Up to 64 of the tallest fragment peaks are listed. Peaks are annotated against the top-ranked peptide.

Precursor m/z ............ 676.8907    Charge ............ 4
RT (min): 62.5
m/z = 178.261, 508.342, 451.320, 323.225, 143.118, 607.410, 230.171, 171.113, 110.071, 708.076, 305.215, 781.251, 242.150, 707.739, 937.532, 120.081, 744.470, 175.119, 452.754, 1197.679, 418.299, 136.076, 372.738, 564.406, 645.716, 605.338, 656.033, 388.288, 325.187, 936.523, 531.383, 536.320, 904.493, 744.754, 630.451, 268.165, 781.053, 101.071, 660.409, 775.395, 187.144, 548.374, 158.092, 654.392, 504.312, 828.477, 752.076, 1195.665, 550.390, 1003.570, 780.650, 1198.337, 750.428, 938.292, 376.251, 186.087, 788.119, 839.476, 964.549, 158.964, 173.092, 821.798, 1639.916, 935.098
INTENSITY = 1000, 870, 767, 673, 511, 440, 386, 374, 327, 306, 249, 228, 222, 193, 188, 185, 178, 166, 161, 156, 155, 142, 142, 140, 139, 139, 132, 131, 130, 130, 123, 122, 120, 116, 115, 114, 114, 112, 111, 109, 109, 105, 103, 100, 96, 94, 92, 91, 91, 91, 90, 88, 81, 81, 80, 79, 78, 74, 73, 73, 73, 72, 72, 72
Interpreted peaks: 101.071 = Imm-Q, 110.071 = Imm-H, 305.215 = whole tag, 372.738 = y_4 2+, 376.251 = b_1, 451.320 = y_1, 452.754 = y_5 2+, 508.342 = y_2, 607.410 = y_3, 744.470 = y_4, 904.493 = y_5, 1003.570 = y_6
Possible sequences:
- (tmtpro)-AVATLQGEGLSVTGIVC(cam)HVGK(tmtpro): 0.90
PTMs: a TMTpro tag on the N-terminus, carbamidomethylation on C17 and a TMTpro tag on K21
Formula: C106[13C]14H204N28[15N]4O35S
Monoisotopic mass: 2703.5239 Da
Mass error: +3.6 ppm
Matched intensity: 29%
Bond coverage: 7 of 20
Species: Mus musculus
Order taken from the database: V2-I15

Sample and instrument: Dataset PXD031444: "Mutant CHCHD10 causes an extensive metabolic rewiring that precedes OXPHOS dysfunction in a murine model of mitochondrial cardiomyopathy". Sample from Mus musculus. The sample: material: heart. The proteins had been digested by trypsin. Instrument: Orbitrap Fusion Lumos, HCD.